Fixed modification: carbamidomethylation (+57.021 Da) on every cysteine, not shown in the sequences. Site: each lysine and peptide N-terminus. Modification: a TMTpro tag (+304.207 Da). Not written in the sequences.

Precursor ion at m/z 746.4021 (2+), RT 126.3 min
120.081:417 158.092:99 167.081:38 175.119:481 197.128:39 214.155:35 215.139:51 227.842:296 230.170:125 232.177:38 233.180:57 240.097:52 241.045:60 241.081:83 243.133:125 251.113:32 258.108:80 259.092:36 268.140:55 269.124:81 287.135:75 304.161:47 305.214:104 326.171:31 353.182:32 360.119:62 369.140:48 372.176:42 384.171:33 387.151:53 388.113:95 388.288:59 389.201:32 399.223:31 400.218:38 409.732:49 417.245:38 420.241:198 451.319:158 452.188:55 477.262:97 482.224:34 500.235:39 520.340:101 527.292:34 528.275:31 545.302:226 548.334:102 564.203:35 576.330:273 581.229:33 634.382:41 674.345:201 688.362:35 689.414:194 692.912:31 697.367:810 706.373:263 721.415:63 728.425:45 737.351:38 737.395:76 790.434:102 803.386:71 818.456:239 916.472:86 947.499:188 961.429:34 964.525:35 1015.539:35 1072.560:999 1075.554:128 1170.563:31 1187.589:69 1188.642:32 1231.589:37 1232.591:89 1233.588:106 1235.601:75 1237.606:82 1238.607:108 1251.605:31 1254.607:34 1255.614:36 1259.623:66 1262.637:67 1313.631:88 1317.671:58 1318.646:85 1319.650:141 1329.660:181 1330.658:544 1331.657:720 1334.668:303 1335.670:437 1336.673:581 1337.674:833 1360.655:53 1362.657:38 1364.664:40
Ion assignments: 158.092 = y(1)-NH3+ | 175.119 = y(1)+ | 287.135 = y(2)-NH3+ | 304.161 = y(2)+ | 305.214 = intact tag | 369.140 = internal EEQ-H2O | 372.176 = internal LEE | 387.151 = internal EEQ | 399.223 = internal GVLE | 400.218 = y(3)-NH3+ | 417.245 = y(3)+ | 420.241 = b(1)+ | 477.262 = b(2)+ | 500.235 = internal LEEQ | 527.292 = y(4)-H2O+ | 528.275 = y(4)-NH3+ | 545.302 = y(4)+ | 548.334 = a(3)+ | 576.330 = b(3)+ | 674.345 = y(5)+ | 689.414 = b(4)+ | 737.395 = precursor-H2O++ | 803.386 = y(6)+ | 818.456 = b(5)+ | 916.472 = y(7)+ | 947.499 = b(6)+ | 1015.539 = y(8)+ | 1072.560 = y(9)+ | 1075.554 = b(7)+ | 1188.642 = b(8)+ | 1317.671 = b(9)+
Potential peptides:
1. DGVLEEQIER: 99%
Calculated mass: 1490.7901 Da
Mass error: -0.3 ppm
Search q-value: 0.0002
Source protein: Nuclear cap-binding protein subunit 1 (NCBP1, Q09161)
Precursor neutral mass: 1490.790 Da
Stretches of unproven order: none

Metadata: Species of origin: Homo sapiens. Sample conditions: method: TMTpro 18-plex, Orbitrap HCD MS2. Proteolysis was carried out with trypsin. The fragments were produced by HCD.